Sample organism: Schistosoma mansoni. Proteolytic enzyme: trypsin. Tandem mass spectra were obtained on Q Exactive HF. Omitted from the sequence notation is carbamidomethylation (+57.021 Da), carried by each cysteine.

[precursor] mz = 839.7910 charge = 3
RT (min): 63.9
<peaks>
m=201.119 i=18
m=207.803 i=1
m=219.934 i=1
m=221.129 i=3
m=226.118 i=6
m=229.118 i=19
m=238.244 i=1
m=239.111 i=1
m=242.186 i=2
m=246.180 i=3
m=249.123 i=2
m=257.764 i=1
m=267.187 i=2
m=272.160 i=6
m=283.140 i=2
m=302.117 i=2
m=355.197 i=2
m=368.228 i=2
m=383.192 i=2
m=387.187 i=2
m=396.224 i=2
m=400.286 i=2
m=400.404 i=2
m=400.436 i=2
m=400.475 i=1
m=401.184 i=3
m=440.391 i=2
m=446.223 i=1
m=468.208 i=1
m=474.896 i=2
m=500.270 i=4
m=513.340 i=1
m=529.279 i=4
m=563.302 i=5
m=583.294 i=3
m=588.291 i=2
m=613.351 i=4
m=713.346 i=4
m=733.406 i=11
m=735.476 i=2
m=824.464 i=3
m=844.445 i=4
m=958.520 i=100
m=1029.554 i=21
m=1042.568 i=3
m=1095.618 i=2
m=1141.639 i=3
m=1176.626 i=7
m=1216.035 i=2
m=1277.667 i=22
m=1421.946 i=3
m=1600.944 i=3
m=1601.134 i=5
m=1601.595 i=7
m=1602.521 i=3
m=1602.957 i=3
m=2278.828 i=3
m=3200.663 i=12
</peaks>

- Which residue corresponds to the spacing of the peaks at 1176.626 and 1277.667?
  Here the gap is 101.041, a match for threonine (T) with its residue mass of 101.048.

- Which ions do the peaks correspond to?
  * 221.129 = internal-TF-CO
* 226.118 = internal-PQ
* 229.118 = b2
* 242.186 = internal-IK
* 246.180 = y2
* 249.123 = internal-TF
* 272.160 = internal-TGI
* 283.140 = internal-PQG
* 302.117 = internal-PGM(ox)
* 387.187 = b4
* 396.224 = internal-PQGL
* 401.184 = internal-PGM(ox)V
* 500.270 = b5
* 563.302 = y5
* 613.351 = b6
* 733.406 = y7
* 844.445 = y8-NH3
* 958.520 = y9
* 1029.554 = y10
* 1042.568 = b10
* 1141.639 = b11
* 1176.626 = y11
* 1277.667 = y12

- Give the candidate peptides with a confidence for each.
  VETGIIKPGM(ox)VVTFAPQGLSTEVK
Confidence: firm